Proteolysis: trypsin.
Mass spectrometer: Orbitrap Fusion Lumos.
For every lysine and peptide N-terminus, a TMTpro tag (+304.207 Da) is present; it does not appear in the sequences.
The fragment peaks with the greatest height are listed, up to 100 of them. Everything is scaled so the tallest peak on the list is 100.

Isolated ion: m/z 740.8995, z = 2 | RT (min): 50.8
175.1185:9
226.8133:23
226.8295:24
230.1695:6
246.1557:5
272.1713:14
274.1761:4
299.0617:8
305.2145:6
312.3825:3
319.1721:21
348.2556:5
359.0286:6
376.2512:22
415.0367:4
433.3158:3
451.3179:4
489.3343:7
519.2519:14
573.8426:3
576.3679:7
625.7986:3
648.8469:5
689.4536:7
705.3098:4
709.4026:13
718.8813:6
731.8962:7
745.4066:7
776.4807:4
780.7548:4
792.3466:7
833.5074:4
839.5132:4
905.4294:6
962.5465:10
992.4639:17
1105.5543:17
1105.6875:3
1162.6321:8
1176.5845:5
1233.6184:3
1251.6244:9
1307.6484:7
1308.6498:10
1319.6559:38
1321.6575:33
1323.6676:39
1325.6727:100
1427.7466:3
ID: AISLSGEAQ(deam)SGR [0.98]
Modified residues: deamidation on Q9; Formula: C55[13C]7H106N16[15N]2O23; Monoisotopic mass: 1479.7854 Da; Mass error: -0.6 ppm; Matched intensity: 31%; Cleavages seen: 9 of 11; Observed mass: 1479.784 Da; Order not fixed by the main ion series: A8-Q9, S10-G11
Fragment assignments:
- y(1), 175.1185
- cleaved tag, 305.2145
- y(3), 319.1721
- a(1), 348.2556
- b(1), 376.2512
- b(2), 489.3343
- y(5), 519.2519
- b(3), 576.3679
- b(4), 689.4536
- y(7), 705.3098
- prec-18^2, 731.8962
- b(5), 776.4807
- y(8), 792.3466
- b(6), 833.5074
- y(9), 905.4294
- b(7), 962.5465
- y(10), 992.4639
- y(11), 1105.5543
- b(9), 1162.6321